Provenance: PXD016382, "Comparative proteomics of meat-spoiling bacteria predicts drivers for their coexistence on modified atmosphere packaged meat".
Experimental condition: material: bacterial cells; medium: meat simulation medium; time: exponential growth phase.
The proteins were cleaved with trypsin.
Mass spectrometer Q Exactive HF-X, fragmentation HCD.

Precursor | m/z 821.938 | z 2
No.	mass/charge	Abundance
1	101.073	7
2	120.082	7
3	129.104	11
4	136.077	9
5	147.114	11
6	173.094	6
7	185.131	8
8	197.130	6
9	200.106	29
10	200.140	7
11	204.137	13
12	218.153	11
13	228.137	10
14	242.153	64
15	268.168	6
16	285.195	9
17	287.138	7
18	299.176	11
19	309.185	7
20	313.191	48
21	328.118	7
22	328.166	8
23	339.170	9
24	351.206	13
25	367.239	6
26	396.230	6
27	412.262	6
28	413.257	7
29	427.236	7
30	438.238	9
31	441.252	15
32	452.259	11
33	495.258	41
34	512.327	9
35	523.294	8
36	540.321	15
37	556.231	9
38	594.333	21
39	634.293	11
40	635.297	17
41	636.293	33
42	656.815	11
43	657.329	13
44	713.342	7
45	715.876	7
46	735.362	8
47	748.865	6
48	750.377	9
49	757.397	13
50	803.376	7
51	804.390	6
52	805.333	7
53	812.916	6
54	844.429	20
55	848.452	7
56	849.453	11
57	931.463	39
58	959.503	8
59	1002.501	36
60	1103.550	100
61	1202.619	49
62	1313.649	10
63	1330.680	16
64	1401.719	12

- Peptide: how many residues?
  Residues: 17.

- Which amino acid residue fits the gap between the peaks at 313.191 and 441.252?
  The distance between the peaks is 128.061, which fits the residue mass of glutamine (Q), 128.059.

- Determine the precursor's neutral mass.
  1641.861 Da, i.e. (m/z − 1.00728) × 2.

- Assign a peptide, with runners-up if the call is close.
  GAIAQVTASSYVGSFGK (0.99)

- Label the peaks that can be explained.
  1103.550 y_11+, 242.153 b_3+, 1202.619 y_12+, 313.191 b_4+, 495.258 y_5+, 931.463 y_9+, 1002.501 y_10+, 200.106 internal AQ, 594.333 y_6+, 844.429 y_8+, 1330.680 y_13+, 540.321 b_6+, 441.252 b_5+, 351.206 y_3+, 657.329 y_13-NH3++, 757.397 y_7+, 204.137 y_2+, 1401.719 y_14+, 147.114 y_1+, 299.176 internal AQV, 129.104 y_1-H2O+, 1313.649 y_13-NH3+, 228.137 internal QV, 438.238 y_4+, 512.327 a_6+, 136.077 imm. Y, 285.195 a_4+, 523.294 b_6-NH3+, 185.131 internal AI, 200.140 internal QV-CO, 413.257 a_5+, 120.082 imm. F, 101.073 a_2+, 412.262 internal IAQV, 173.094 internal TA

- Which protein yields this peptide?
  Tyrosine-protein phosphatase (C122C_0415, A0ABM9V1U6, Leuconostoc gasicomitatum), residues 158 to 174; the same sequence is also encoded elsewhere (other genes: 1).

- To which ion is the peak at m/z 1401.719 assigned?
  Peak at m/z 1401.719, assigned y_14+: the last 14 residues (AQVTASSYVGSFGK), charge 1+.